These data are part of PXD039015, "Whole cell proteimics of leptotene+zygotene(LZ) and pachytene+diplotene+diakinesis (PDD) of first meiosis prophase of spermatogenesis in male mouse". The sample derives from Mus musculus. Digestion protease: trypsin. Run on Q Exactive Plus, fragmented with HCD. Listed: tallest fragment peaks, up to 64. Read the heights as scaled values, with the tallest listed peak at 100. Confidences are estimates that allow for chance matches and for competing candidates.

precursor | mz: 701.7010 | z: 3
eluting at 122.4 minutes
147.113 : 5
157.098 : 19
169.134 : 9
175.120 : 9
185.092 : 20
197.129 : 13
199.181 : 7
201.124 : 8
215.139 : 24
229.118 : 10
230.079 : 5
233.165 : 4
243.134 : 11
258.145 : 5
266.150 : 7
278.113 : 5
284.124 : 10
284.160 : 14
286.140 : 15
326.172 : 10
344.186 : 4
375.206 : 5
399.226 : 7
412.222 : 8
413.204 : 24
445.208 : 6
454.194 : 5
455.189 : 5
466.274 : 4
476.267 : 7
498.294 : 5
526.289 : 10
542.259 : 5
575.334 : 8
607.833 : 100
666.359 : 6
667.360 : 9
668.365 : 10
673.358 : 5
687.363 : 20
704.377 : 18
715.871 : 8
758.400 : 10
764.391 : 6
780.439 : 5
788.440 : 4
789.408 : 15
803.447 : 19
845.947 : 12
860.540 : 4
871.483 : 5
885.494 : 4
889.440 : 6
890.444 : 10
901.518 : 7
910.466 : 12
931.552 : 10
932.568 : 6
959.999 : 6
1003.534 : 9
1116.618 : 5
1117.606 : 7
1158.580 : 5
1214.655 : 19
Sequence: SPVELFTDPGEKVEVMLGR, probability 99%
Calculated mass: 2102.0718 Da | Mass error: +4.5 ppm | Share of listed intensity explained: 68% | Bonds covered: 13 of 18 | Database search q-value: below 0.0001 | Protein match: RIKEN cDNA 1700013H16 gene (1700013H16Rik, Q9DAC5) | Residues: 124-142
Peak identities: y1 +R 175.120, y4 +MLG 476.267, y5 +V 575.334, y6 +E 704.377, y7 +V 803.447, y8^2+ +K 466.274, y10 +GE 1117.606, y11 +P 1214.655, y11^2+ 607.833, y13^2+ +TD 715.871, y14^2+ +F 789.408, y15^2+ +L 845.947, y16^2+ +E 910.466, y17^2+ +V 959.999, b2 +SP 185.092, b3 +V 284.160, b4 +E 413.204, b5 +L 526.289, b6 +F 673.358, b8 +TD 889.440, b3-H2O 266.150, a2 157.098, a5 498.294, int. PV-CO 169.134, int. PV 197.129, int. VE-CO 201.124, int. EL-CO 215.139, int. VE 229.118, int. EL 243.134, int. EK 258.145, int. PGE 284.124, int. PVE 326.172, int. PGEK 412.222